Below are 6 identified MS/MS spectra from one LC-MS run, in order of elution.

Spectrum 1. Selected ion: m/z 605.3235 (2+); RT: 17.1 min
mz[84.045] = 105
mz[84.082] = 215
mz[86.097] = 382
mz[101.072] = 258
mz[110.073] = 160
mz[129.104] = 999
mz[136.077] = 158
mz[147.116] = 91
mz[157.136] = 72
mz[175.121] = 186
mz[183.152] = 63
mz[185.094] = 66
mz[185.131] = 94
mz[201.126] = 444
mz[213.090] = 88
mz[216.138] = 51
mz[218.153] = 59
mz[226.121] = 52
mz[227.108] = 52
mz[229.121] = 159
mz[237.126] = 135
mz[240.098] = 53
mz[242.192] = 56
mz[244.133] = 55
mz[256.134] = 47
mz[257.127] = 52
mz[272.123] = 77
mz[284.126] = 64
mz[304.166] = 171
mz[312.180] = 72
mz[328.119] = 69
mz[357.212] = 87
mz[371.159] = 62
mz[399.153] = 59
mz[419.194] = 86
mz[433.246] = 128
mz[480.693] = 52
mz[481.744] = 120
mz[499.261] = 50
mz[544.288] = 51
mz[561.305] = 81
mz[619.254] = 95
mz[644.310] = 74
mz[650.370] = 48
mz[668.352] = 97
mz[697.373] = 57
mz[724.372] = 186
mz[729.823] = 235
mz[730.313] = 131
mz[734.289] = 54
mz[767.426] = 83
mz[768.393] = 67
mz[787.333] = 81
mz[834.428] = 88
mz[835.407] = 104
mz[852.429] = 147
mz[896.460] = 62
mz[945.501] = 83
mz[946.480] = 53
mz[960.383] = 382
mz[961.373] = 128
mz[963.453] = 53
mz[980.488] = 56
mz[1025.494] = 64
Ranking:
1) LAEEVEQVHR, probable
Marked peaks:
mz[84.045] = 105 (Imm-E-H2O)
mz[84.082] = 215 (unassigned)
mz[86.097] = 382 (Imm-L/I)
mz[101.072] = 258 (Imm-Q)
mz[110.073] = 160 (Imm-H)
mz[129.104] = 999 (unassigned)
mz[136.077] = 158 (unassigned)
mz[147.116] = 91 (unassigned)
mz[157.136] = 72 (a2)
mz[175.121] = 186 (y1)
mz[183.152] = 63 (unassigned)
mz[185.094] = 66 (unassigned)
mz[185.131] = 94 (b2)
mz[201.126] = 444 (unassigned)
mz[213.090] = 88 (unassigned)
mz[216.138] = 51 (unassigned)
mz[218.153] = 59 (unassigned)
mz[226.121] = 52 (unassigned)
mz[227.108] = 52 (unassigned)
mz[229.121] = 159 (unassigned)
mz[237.126] = 135 (unassigned)
mz[240.098] = 53 (unassigned)
mz[242.192] = 56 (unassigned)
mz[244.133] = 55 (unassigned)
mz[256.134] = 47 (unassigned)
mz[257.127] = 52 (unassigned)
mz[272.123] = 77 (unassigned)
mz[284.126] = 64 (unassigned)
mz[304.166] = 171 (unassigned)
mz[312.180] = 72 (y2)
mz[328.119] = 69 (unassigned)
mz[357.212] = 87 (unassigned)
mz[371.159] = 62 (unassigned)
mz[399.153] = 59 (unassigned)
mz[419.194] = 86 (unassigned)
mz[433.246] = 128 (unassigned)
mz[480.693] = 52 (unassigned)
mz[481.744] = 120 (unassigned)
mz[499.261] = 50 (unassigned)
mz[544.288] = 51 (unassigned)
mz[561.305] = 81 (unassigned)
mz[619.254] = 95 (unassigned)
mz[644.310] = 74 (unassigned)
mz[650.370] = 48 (unassigned)
mz[668.352] = 97 (y5)
mz[697.373] = 57 (unassigned)
mz[724.372] = 186 (unassigned)
mz[729.823] = 235 (unassigned)
mz[730.313] = 131 (unassigned)
mz[734.289] = 54 (unassigned)
mz[767.426] = 83 (y6)
mz[768.393] = 67 (unassigned)
mz[787.333] = 81 (unassigned)
mz[834.428] = 88 (unassigned)
mz[835.407] = 104 (unassigned)
mz[852.429] = 147 (unassigned)
mz[896.460] = 62 (y7)
mz[945.501] = 83 (unassigned)
mz[946.480] = 53 (unassigned)
mz[960.383] = 382 (unassigned)
mz[961.373] = 128 (unassigned)
mz[963.453] = 53 (unassigned)
mz[980.488] = 56 (unassigned)
mz[1025.494] = 64 (y8)

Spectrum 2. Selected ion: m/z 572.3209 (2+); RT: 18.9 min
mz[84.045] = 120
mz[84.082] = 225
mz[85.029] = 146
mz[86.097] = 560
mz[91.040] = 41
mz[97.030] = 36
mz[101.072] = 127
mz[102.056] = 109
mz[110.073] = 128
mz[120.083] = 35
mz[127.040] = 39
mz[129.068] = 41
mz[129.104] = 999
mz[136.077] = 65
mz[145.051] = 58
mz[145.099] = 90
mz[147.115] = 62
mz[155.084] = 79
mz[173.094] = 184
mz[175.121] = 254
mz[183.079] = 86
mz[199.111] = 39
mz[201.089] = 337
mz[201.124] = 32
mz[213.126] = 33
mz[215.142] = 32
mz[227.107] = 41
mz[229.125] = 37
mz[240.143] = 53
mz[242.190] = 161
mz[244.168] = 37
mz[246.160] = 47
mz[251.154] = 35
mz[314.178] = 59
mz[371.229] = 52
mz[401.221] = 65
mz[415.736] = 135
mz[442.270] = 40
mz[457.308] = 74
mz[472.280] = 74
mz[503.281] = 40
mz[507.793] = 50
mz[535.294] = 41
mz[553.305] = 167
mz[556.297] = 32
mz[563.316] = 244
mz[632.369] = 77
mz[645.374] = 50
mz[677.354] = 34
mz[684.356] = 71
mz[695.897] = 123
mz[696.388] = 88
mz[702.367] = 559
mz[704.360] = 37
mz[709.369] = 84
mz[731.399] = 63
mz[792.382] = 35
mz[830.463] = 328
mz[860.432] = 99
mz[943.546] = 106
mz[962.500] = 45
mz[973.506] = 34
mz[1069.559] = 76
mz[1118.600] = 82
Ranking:
1) EALKEPMVAR, confident
Marked peaks:
mz[84.045] = 120 (Imm-E-H2O)
mz[84.082] = 225 (Imm-K-NH3)
mz[85.029] = 146 (unassigned)
mz[86.097] = 560 (Imm-L/I)
mz[91.040] = 41 (unassigned)
mz[97.030] = 36 (unassigned)
mz[101.072] = 127 (unassigned)
mz[102.056] = 109 (a1)
mz[110.073] = 128 (unassigned)
mz[120.083] = 35 (unassigned)
mz[127.040] = 39 (unassigned)
mz[129.068] = 41 (unassigned)
mz[129.104] = 999 (unassigned)
mz[136.077] = 65 (unassigned)
mz[145.051] = 58 (unassigned)
mz[145.099] = 90 (unassigned)
mz[147.115] = 62 (unassigned)
mz[155.084] = 79 (unassigned)
mz[173.094] = 184 (a2)
mz[175.121] = 254 (y1)
mz[183.079] = 86 (b2-H2O)
mz[199.111] = 39 (unassigned)
mz[201.089] = 337 (b2)
mz[201.124] = 32 (unassigned)
mz[213.126] = 33 (unassigned)
mz[215.142] = 32 (unassigned)
mz[227.107] = 41 (unassigned)
mz[229.125] = 37 (unassigned)
mz[240.143] = 53 (unassigned)
mz[242.190] = 161 (internal LK)
mz[244.168] = 37 (unassigned)
mz[246.160] = 47 (y2)
mz[251.154] = 35 (unassigned)
mz[314.178] = 59 (b3)
mz[371.229] = 52 (unassigned)
mz[401.221] = 65 (unassigned)
mz[415.736] = 135 (y7^2)
mz[442.270] = 40 (b4)
mz[457.308] = 74 (unassigned)
mz[472.280] = 74 (y8^2)
mz[503.281] = 40 (unassigned)
mz[507.793] = 50 (y9^2)
mz[535.294] = 41 (unassigned)
mz[553.305] = 167 (b5-H2O)
mz[556.297] = 32 (y5-NH3)
mz[563.316] = 244 (precursor-H2O^2)
mz[632.369] = 77 (unassigned)
mz[645.374] = 50 (unassigned)
mz[677.354] = 34 (unassigned)
mz[684.356] = 71 (y6-H2O)
mz[695.897] = 123 (unassigned)
mz[696.388] = 88 (unassigned)
mz[702.367] = 559 (y6)
mz[704.360] = 37 (unassigned)
mz[709.369] = 84 (unassigned)
mz[731.399] = 63 (unassigned)
mz[792.382] = 35 (unassigned)
mz[830.463] = 328 (y7)
mz[860.432] = 99 (unassigned)
mz[943.546] = 106 (y8)
mz[962.500] = 45 (unassigned)
mz[973.506] = 34 (unassigned)
mz[1069.559] = 76 (unassigned)
mz[1118.600] = 82 (unassigned)

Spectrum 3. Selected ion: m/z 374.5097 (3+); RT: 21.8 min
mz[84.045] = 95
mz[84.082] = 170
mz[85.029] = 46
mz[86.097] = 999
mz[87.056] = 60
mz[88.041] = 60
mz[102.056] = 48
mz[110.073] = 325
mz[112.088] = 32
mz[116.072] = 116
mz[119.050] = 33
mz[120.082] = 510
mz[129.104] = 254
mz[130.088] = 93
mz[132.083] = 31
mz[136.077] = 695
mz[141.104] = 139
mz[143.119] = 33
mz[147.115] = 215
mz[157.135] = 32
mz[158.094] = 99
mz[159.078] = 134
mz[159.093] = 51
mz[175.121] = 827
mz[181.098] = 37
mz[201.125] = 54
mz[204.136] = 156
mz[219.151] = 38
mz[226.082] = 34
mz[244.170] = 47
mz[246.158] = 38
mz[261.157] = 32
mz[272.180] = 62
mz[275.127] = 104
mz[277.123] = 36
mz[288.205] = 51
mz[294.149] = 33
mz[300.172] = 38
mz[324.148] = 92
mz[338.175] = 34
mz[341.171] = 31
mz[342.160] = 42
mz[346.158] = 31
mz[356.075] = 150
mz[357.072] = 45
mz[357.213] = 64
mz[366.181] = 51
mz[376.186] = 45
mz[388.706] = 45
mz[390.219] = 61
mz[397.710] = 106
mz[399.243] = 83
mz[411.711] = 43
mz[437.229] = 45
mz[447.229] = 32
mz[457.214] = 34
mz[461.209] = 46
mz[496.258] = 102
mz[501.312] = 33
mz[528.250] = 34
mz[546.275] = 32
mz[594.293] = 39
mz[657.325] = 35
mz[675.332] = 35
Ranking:
1) DAGFHFAGDGK, probable
Marked peaks:
mz[84.045] = 95 (unassigned)
mz[84.082] = 170 (Imm-K-NH3)
mz[85.029] = 46 (unassigned)
mz[86.097] = 999 (unassigned)
mz[87.056] = 60 (unassigned)
mz[88.041] = 60 (a1)
mz[102.056] = 48 (unassigned)
mz[110.073] = 325 (Imm-H)
mz[112.088] = 32 (unassigned)
mz[116.072] = 116 (unassigned)
mz[119.050] = 33 (unassigned)
mz[120.082] = 510 (Imm-F)
mz[129.104] = 254 (y1-H2O)
mz[130.088] = 93 (y1-NH3)
mz[132.083] = 31 (unassigned)
mz[136.077] = 695 (unassigned)
mz[141.104] = 139 (unassigned)
mz[143.119] = 33 (unassigned)
mz[147.115] = 215 (y1)
mz[157.135] = 32 (unassigned)
mz[158.094] = 99 (unassigned)
mz[159.078] = 134 (a2)
mz[159.093] = 51 (unassigned)
mz[175.121] = 827 (unassigned)
mz[181.098] = 37 (unassigned)
mz[201.125] = 54 (unassigned)
mz[204.136] = 156 (y2)
mz[219.151] = 38 (unassigned)
mz[226.082] = 34 (b3-H2O)
mz[244.170] = 47 (unassigned)
mz[246.158] = 38 (unassigned)
mz[261.157] = 32 (unassigned)
mz[272.180] = 62 (unassigned)
mz[275.127] = 104 (unassigned)
mz[277.123] = 36 (unassigned)
mz[288.205] = 51 (unassigned)
mz[294.149] = 33 (unassigned)
mz[300.172] = 38 (unassigned)
mz[324.148] = 92 (unassigned)
mz[338.175] = 34 (unassigned)
mz[341.171] = 31 (unassigned)
mz[342.160] = 42 (internal GFH)
mz[346.158] = 31 (unassigned)
mz[356.075] = 150 (unassigned)
mz[357.072] = 45 (unassigned)
mz[357.213] = 64 (unassigned)
mz[366.181] = 51 (y7^2)
mz[376.186] = 45 (y4)
mz[388.706] = 45 (unassigned)
mz[390.219] = 61 (unassigned)
mz[397.710] = 106 (unassigned)
mz[399.243] = 83 (unassigned)
mz[411.711] = 43 (unassigned)
mz[437.229] = 45 (unassigned)
mz[447.229] = 32 (y5)
mz[457.214] = 34 (unassigned)
mz[461.209] = 46 (unassigned)
mz[496.258] = 102 (unassigned)
mz[501.312] = 33 (unassigned)
mz[528.250] = 34 (unassigned)
mz[546.275] = 32 (unassigned)
mz[594.293] = 39 (y6)
mz[657.325] = 35 (unassigned)
mz[675.332] = 35 (unassigned)

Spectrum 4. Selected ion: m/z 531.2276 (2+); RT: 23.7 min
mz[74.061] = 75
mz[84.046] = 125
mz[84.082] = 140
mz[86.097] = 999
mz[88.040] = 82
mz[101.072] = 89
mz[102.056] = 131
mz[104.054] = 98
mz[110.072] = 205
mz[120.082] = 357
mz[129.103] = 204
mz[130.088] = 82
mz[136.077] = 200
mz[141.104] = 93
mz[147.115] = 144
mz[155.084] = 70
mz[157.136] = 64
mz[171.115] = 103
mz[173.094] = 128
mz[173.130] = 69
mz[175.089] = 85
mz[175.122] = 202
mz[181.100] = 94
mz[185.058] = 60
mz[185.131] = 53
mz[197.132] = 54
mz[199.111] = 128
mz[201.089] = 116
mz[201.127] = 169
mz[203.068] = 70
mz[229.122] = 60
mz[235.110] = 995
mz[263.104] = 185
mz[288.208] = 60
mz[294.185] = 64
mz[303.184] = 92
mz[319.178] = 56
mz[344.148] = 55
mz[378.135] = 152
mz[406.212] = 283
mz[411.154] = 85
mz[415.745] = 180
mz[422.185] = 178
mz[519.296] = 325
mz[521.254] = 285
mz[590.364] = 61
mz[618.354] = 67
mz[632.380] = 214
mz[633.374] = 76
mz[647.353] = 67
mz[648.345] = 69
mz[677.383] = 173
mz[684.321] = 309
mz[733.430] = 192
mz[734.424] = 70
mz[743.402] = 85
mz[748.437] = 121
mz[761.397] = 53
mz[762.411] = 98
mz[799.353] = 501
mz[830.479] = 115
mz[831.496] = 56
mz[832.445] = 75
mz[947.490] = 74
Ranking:
1) DFDYVC(+57.02)SR, confident
Marked peaks:
mz[74.061] = 75 (unassigned)
mz[84.046] = 125 (unassigned)
mz[84.082] = 140 (unassigned)
mz[86.097] = 999 (unassigned)
mz[88.040] = 82 (a1)
mz[101.072] = 89 (unassigned)
mz[102.056] = 131 (unassigned)
mz[104.054] = 98 (unassigned)
mz[110.072] = 205 (unassigned)
mz[120.082] = 357 (Imm-F)
mz[129.103] = 204 (unassigned)
mz[130.088] = 82 (unassigned)
mz[136.077] = 200 (Imm-Y)
mz[141.104] = 93 (unassigned)
mz[147.115] = 144 (unassigned)
mz[155.084] = 70 (unassigned)
mz[157.136] = 64 (unassigned)
mz[171.115] = 103 (unassigned)
mz[173.094] = 128 (unassigned)
mz[173.130] = 69 (unassigned)
mz[175.089] = 85 (unassigned)
mz[175.122] = 202 (y1)
mz[181.100] = 94 (unassigned)
mz[185.058] = 60 (unassigned)
mz[185.131] = 53 (unassigned)
mz[197.132] = 54 (unassigned)
mz[199.111] = 128 (unassigned)
mz[201.089] = 116 (unassigned)
mz[201.127] = 169 (unassigned)
mz[203.068] = 70 (unassigned)
mz[229.122] = 60 (unassigned)
mz[235.110] = 995 (a2)
mz[263.104] = 185 (b2)
mz[288.208] = 60 (unassigned)
mz[294.185] = 64 (unassigned)
mz[303.184] = 92 (unassigned)
mz[319.178] = 56 (unassigned)
mz[344.148] = 55 (unassigned)
mz[378.135] = 152 (b3)
mz[406.212] = 283 (unassigned)
mz[411.154] = 85 (unassigned)
mz[415.745] = 180 (unassigned)
mz[422.185] = 178 (y3)
mz[519.296] = 325 (unassigned)
mz[521.254] = 285 (y4)
mz[590.364] = 61 (unassigned)
mz[618.354] = 67 (unassigned)
mz[632.380] = 214 (unassigned)
mz[633.374] = 76 (unassigned)
mz[647.353] = 67 (unassigned)
mz[648.345] = 69 (unassigned)
mz[677.383] = 173 (unassigned)
mz[684.321] = 309 (y5)
mz[733.430] = 192 (unassigned)
mz[734.424] = 70 (unassigned)
mz[743.402] = 85 (unassigned)
mz[748.437] = 121 (unassigned)
mz[761.397] = 53 (unassigned)
mz[762.411] = 98 (unassigned)
mz[799.353] = 501 (y6)
mz[830.479] = 115 (unassigned)
mz[831.496] = 56 (unassigned)
mz[832.445] = 75 (unassigned)
mz[947.490] = 74 (unassigned)

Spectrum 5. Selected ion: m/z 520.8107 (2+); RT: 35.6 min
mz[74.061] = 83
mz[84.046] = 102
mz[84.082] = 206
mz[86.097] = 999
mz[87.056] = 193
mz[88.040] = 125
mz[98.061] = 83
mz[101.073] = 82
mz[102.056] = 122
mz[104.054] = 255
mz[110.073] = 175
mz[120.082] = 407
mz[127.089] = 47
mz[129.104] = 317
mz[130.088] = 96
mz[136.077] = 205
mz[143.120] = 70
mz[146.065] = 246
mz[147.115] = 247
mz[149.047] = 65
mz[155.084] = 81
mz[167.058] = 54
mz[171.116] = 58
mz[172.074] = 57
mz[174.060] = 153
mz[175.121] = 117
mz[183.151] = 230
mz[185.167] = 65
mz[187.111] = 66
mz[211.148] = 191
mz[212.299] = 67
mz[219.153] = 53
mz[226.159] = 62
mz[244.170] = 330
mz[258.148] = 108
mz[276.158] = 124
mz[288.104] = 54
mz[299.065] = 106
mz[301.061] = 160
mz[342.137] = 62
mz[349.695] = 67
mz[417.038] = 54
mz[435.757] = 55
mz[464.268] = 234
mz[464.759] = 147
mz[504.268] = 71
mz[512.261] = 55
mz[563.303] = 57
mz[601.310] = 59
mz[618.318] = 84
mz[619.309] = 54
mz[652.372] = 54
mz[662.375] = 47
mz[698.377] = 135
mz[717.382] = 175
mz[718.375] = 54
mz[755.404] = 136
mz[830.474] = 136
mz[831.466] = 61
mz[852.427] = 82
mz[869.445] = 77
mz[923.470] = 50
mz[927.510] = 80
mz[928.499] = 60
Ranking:
1) LPLVQVDEK, confident
Marked peaks:
mz[74.061] = 83 (unassigned)
mz[84.046] = 102 (Imm-E-H2O)
mz[84.082] = 206 (Imm-K-NH3)
mz[86.097] = 999 (Imm-L/I)
mz[87.056] = 193 (unassigned)
mz[88.040] = 125 (Imm-D)
mz[98.061] = 83 (unassigned)
mz[101.073] = 82 (Imm-Q)
mz[102.056] = 122 (Imm-E)
mz[104.054] = 255 (unassigned)
mz[110.073] = 175 (unassigned)
mz[120.082] = 407 (unassigned)
mz[127.089] = 47 (unassigned)
mz[129.104] = 317 (y1-H2O)
mz[130.088] = 96 (y1-NH3)
mz[136.077] = 205 (unassigned)
mz[143.120] = 70 (unassigned)
mz[146.065] = 246 (unassigned)
mz[147.115] = 247 (y1)
mz[149.047] = 65 (unassigned)
mz[155.084] = 81 (unassigned)
mz[167.058] = 54 (unassigned)
mz[171.116] = 58 (unassigned)
mz[172.074] = 57 (unassigned)
mz[174.060] = 153 (unassigned)
mz[175.121] = 117 (unassigned)
mz[183.151] = 230 (a2)
mz[185.167] = 65 (unassigned)
mz[187.111] = 66 (unassigned)
mz[211.148] = 191 (b2)
mz[212.299] = 67 (unassigned)
mz[219.153] = 53 (unassigned)
mz[226.159] = 62 (unassigned)
mz[244.170] = 330 (unassigned)
mz[258.148] = 108 (y2-H2O)
mz[276.158] = 124 (y2)
mz[288.104] = 54 (unassigned)
mz[299.065] = 106 (unassigned)
mz[301.061] = 160 (unassigned)
mz[342.137] = 62 (unassigned)
mz[349.695] = 67 (unassigned)
mz[417.038] = 54 (unassigned)
mz[435.757] = 55 (unassigned)
mz[464.268] = 234 (y8^2)
mz[464.759] = 147 (unassigned)
mz[504.268] = 71 (unassigned)
mz[512.261] = 55 (unassigned)
mz[563.303] = 57 (unassigned)
mz[601.310] = 59 (unassigned)
mz[618.318] = 84 (y5)
mz[619.309] = 54 (unassigned)
mz[652.372] = 54 (internal PLVQVD)
mz[662.375] = 47 (unassigned)
mz[698.377] = 135 (unassigned)
mz[717.382] = 175 (y6)
mz[718.375] = 54 (unassigned)
mz[755.404] = 136 (unassigned)
mz[830.474] = 136 (y7)
mz[831.466] = 61 (unassigned)
mz[852.427] = 82 (unassigned)
mz[869.445] = 77 (unassigned)
mz[923.470] = 50 (unassigned)
mz[927.510] = 80 (y8)
mz[928.499] = 60 (unassigned)

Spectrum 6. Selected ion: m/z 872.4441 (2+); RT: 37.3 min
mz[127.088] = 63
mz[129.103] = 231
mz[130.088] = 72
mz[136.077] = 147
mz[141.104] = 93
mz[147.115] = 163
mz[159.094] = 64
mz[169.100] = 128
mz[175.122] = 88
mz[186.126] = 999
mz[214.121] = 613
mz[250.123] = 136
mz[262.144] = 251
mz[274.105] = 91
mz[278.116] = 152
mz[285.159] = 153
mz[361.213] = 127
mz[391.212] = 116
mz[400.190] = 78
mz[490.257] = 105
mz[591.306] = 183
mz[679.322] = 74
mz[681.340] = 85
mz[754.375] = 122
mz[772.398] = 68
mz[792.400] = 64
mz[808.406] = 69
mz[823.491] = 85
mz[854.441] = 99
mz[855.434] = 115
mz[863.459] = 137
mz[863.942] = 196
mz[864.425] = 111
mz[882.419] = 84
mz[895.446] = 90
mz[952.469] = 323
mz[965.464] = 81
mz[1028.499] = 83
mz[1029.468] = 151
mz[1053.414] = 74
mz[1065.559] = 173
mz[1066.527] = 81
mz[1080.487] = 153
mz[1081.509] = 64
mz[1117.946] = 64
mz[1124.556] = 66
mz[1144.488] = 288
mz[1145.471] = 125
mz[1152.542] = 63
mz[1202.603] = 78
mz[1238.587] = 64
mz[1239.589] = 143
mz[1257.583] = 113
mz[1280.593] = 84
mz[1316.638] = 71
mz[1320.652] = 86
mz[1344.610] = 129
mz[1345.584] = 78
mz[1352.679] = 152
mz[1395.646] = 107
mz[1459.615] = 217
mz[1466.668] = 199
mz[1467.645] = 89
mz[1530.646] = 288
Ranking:
1) EAVQNHIGSLNWGYR, probable
Marked peaks:
mz[127.088] = 63 (unassigned)
mz[129.103] = 231 (unassigned)
mz[130.088] = 72 (unassigned)
mz[136.077] = 147 (Imm-Y)
mz[141.104] = 93 (unassigned)
mz[147.115] = 163 (unassigned)
mz[159.094] = 64 (Imm-W)
mz[169.100] = 128 (unassigned)
mz[175.122] = 88 (y1)
mz[186.126] = 999 (unassigned)
mz[214.121] = 613 (unassigned)
mz[250.123] = 136 (unassigned)
mz[262.144] = 251 (unassigned)
mz[274.105] = 91 (unassigned)
mz[278.116] = 152 (unassigned)
mz[285.159] = 153 (unassigned)
mz[361.213] = 127 (unassigned)
mz[391.212] = 116 (unassigned)
mz[400.190] = 78 (unassigned)
mz[490.257] = 105 (unassigned)
mz[591.306] = 183 (unassigned)
mz[679.322] = 74 (b6)
mz[681.340] = 85 (unassigned)
mz[754.375] = 122 (unassigned)
mz[772.398] = 68 (y13^2)
mz[792.400] = 64 (b7)
mz[808.406] = 69 (y6)
mz[823.491] = 85 (unassigned)
mz[854.441] = 99 (unassigned)
mz[855.434] = 115 (unassigned)
mz[863.459] = 137 (unassigned)
mz[863.942] = 196 (unassigned)
mz[864.425] = 111 (unassigned)
mz[882.419] = 84 (unassigned)
mz[895.446] = 90 (y7)
mz[952.469] = 323 (y8)
mz[965.464] = 81 (unassigned)
mz[1028.499] = 83 (unassigned)
mz[1029.468] = 151 (unassigned)
mz[1053.414] = 74 (unassigned)
mz[1065.559] = 173 (y9)
mz[1066.527] = 81 (unassigned)
mz[1080.487] = 153 (unassigned)
mz[1081.509] = 64 (unassigned)
mz[1117.946] = 64 (unassigned)
mz[1124.556] = 66 (unassigned)
mz[1144.488] = 288 (unassigned)
mz[1145.471] = 125 (unassigned)
mz[1152.542] = 63 (unassigned)
mz[1202.603] = 78 (y10)
mz[1238.587] = 64 (unassigned)
mz[1239.589] = 143 (unassigned)
mz[1257.583] = 113 (unassigned)
mz[1280.593] = 84 (unassigned)
mz[1316.638] = 71 (y11)
mz[1320.652] = 86 (unassigned)
mz[1344.610] = 129 (unassigned)
mz[1345.584] = 78 (unassigned)
mz[1352.679] = 152 (unassigned)
mz[1395.646] = 107 (unassigned)
mz[1459.615] = 217 (unassigned)
mz[1466.668] = 199 (unassigned)
mz[1467.645] = 89 (unassigned)
mz[1530.646] = 288 (unassigned)

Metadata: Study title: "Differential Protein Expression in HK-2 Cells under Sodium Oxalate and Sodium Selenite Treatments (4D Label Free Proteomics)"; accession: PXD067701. Source organism: Homo sapiens. Recorded for this sample: strain: HK-2; material: cells. Proteins were subjected to digestion with trypsin. Fragment spectra were generated by HCD and measured on Q Exactive.